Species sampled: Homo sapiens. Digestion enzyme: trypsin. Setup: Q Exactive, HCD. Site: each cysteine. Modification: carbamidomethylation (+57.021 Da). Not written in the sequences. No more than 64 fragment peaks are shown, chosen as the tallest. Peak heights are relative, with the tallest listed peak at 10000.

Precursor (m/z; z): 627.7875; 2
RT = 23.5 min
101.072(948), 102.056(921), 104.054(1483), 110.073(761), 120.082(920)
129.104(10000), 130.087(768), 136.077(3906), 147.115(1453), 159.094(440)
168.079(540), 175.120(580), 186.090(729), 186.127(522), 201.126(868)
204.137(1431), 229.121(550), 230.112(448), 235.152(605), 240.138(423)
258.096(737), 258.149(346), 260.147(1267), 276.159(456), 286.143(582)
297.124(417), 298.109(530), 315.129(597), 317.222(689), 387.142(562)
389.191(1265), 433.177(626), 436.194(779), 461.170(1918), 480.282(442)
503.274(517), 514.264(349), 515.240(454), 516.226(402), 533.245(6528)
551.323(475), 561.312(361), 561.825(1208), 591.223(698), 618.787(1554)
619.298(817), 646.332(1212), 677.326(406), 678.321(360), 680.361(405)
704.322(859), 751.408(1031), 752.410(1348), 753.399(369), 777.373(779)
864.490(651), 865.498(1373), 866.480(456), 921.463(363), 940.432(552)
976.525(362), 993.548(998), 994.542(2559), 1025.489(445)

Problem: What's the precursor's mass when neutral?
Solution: 1253.560 Da, obtained as 2 × (m/z − 1.00728).

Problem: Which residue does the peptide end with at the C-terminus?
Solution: Lysine, symbol K.

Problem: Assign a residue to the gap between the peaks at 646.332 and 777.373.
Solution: Subtraction gives 131.041, which matches the residue mass of methionine (M) (131.040).

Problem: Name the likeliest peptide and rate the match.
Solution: QGEYMIPCEK, almost certain

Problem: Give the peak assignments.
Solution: 101.072 = a1; 102.056 = E immonium; 104.054 = M immonium; 129.104 = y1-H2O; 130.087 = y1-NH3; 136.077 = Y immonium; 147.115 = y1; 168.079 = b2-H2O; 186.090 = b2; 258.149 = y2-H2O; 276.159 = y2; 297.124 = b3-H2O; 298.109 = b3-NH3; 389.191 = y6++; 436.194 = y3; 461.170 = b4-NH3; 515.240 = y4-H2O; 533.245 = y4; 618.787 = precursor-H2O++; 646.332 = y5; 704.322 = b6-H2O; 777.373 = y6; 940.432 = y7

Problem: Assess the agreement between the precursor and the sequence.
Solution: Error +14.7 ppm vs. calculated m/z 627.7783.

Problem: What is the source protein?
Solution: Cathepsin D (CTSD, P07339), residues 322 to 331.

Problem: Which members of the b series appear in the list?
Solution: b2.